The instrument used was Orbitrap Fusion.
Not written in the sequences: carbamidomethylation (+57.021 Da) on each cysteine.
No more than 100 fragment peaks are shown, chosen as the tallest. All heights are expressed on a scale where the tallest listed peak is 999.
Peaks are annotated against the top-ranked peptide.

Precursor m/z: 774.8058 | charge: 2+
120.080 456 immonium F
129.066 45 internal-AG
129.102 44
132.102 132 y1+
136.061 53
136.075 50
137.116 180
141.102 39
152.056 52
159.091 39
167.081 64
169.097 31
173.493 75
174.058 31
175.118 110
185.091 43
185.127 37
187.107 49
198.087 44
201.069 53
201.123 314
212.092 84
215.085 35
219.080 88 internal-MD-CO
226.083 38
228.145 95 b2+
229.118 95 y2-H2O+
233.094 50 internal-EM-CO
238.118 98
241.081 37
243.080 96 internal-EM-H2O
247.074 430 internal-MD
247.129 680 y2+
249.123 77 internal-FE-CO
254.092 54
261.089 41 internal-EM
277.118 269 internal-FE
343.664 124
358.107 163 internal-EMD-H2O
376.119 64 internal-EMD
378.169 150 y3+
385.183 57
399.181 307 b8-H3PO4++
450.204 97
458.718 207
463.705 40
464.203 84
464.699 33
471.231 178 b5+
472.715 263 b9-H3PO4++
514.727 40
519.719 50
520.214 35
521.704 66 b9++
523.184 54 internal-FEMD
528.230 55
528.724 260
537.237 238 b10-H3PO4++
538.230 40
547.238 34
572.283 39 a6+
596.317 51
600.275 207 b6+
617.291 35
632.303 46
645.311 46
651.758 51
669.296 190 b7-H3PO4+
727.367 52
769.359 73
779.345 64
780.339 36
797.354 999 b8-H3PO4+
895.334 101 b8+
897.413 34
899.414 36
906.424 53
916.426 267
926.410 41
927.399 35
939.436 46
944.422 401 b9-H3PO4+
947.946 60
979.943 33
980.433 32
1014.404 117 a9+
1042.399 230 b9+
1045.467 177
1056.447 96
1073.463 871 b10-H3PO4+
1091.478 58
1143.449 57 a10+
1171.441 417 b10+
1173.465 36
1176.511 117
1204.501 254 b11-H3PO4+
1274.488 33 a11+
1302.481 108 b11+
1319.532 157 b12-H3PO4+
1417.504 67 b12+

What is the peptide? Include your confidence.
RAGGEES[+79.9663]QFEMDI
Confidence in the match: 99%
Alternative assignments: none

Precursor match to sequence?
The calculated m/z equals 774.8054; accordingly, the error equals +0.5 ppm.

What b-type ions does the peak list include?
b2, b5, b6, b8, b9, b10, b11 and b12.